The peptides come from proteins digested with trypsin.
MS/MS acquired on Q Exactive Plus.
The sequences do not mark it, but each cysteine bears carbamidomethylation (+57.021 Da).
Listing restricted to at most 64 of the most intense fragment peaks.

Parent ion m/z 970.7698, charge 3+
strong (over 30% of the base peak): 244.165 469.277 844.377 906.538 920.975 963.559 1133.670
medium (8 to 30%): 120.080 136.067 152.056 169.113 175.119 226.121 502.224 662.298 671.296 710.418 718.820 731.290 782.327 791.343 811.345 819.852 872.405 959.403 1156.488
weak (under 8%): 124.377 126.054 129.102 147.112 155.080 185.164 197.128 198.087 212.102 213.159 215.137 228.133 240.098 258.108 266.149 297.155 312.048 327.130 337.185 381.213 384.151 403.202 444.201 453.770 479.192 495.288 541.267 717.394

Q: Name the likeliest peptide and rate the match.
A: TREDNDLDS(+79.97)QVS(+79.97)QEGLGPVLQPQPK
P(correct): 0.99
Close rivals: none found

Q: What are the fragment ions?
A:
y1-H2O: 129.102
y1: 147.112
int GP: 155.080
int VL-CO: 185.164
int PV: 197.128
int VL: 213.159
int QV: 228.133
int QE-H2O: 240.098
y2: 244.165
int QE: 258.108
y8++: 453.770
y4: 469.277
b4: 502.224
y6: 710.418
b6: 731.290
b7: 844.377
y8: 906.538
b8: 959.403
y9: 963.559
y11: 1133.670
b10-H3PO4: 1156.488